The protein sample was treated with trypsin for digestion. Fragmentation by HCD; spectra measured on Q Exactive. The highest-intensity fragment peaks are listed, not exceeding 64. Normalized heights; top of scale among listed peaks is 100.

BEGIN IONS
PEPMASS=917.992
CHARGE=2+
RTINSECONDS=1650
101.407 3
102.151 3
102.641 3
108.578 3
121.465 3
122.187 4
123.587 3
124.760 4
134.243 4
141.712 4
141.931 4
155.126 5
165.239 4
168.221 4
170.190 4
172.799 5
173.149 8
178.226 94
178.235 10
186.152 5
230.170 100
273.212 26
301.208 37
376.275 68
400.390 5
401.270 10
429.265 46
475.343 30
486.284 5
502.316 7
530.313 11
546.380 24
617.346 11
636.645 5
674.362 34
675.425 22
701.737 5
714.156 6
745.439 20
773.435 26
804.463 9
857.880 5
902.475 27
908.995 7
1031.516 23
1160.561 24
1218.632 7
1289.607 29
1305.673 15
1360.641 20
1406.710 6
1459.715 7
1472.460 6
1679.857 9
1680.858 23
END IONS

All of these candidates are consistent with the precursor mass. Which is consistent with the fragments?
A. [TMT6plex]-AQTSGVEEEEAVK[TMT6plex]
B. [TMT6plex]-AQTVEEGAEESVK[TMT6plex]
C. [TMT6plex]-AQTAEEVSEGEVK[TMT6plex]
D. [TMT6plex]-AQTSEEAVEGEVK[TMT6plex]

A: [TMT6plex]-AQTSGVEEEEAVK[TMT6plex]. For the b and y ions, the match counts are 20 for A, 9 for B, 9 for C and 11 for D.

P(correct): 99%
Peaks accounted for:
| m/z | ion |
|---|---|
| 230.170 | tag ion |
| 273.212 | a1+ |
| 301.208 | b1+ |
| 376.275 | y1+ |
| 401.270 | a2+ |
| 429.265 | b2+ |
| 475.343 | y2+ |
| 502.316 | a3+ |
| 530.313 | b3+ |
| 546.380 | y3+ |
| 617.346 | b4+ |
| 674.362 | b5+ |
| 675.425 | y4+ |
| 745.439 | a6+ |
| 773.435 | b6+ |
| 804.463 | y5+ |
| 902.475 | b7+ |
| 908.995 | precursor-H2O++ |
| 1031.516 | b8+ |
| 1160.561 | b9+ |
| 1218.632 | y9+ |
| 1289.607 | b10+ |
| 1305.673 | y10+ |
| 1360.641 | b11+ |
| 1406.710 | y11+ |
| 1459.715 | b12+ |